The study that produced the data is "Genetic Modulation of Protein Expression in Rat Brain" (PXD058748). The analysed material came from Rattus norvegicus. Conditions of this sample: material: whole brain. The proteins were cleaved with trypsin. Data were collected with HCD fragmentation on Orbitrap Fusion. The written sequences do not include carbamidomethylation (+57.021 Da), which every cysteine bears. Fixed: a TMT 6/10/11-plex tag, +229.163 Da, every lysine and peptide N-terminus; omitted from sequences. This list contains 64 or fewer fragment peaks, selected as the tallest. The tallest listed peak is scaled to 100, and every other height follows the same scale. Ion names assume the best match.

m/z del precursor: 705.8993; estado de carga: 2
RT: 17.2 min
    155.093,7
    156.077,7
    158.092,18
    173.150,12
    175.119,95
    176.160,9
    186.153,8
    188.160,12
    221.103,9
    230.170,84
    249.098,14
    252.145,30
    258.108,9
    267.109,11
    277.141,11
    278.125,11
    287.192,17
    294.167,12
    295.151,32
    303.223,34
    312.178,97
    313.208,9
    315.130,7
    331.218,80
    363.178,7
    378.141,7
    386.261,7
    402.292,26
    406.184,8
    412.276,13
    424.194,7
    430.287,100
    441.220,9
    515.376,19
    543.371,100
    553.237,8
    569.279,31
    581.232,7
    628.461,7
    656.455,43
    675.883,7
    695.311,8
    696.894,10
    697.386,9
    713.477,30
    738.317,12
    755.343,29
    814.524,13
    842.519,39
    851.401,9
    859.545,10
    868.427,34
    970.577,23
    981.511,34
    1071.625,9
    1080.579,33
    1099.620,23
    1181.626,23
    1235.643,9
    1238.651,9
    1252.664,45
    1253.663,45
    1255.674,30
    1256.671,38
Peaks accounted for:
- y1-NH3, 158.092
- y1, 175.119
- intact tag, 230.170
- int EH-H2O, 249.098
- int EQ, 258.108
- int EH, 267.109
- y2-H2O, 294.167
- y2-NH3, 295.151
- a1, 303.223
- y2, 312.178
- int GEQ, 315.130
- b1, 331.218
- a2, 402.292
- b2-H2O, 412.276
- y3-NH3, 424.194
- b2, 430.287
- y3, 441.220
- a3, 515.376
- b3, 543.371
- y4, 569.279
- a4, 628.461
- b4, 656.455
- parent-H2O++, 696.894
- parent-NH3++, 697.386
- b5, 713.477
- y6-NH3, 738.317
- y6, 755.343
- a6, 814.524
- b6, 842.519
- y7-NH3, 851.401
- y7, 868.427
- b7, 970.577
- y8, 981.511
- a8, 1071.625
- y9, 1080.579
- b8, 1099.620
Leading candidate: TVIIGEQEHR
Reliability: 0.99
Modified residues: only the fixed ones
Precursor error: +0.8 ppm
Explained intensity: 74%
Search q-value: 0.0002
Source protein: Caytaxin (Atcay, Q1M168)
Organism: Rattus norvegicus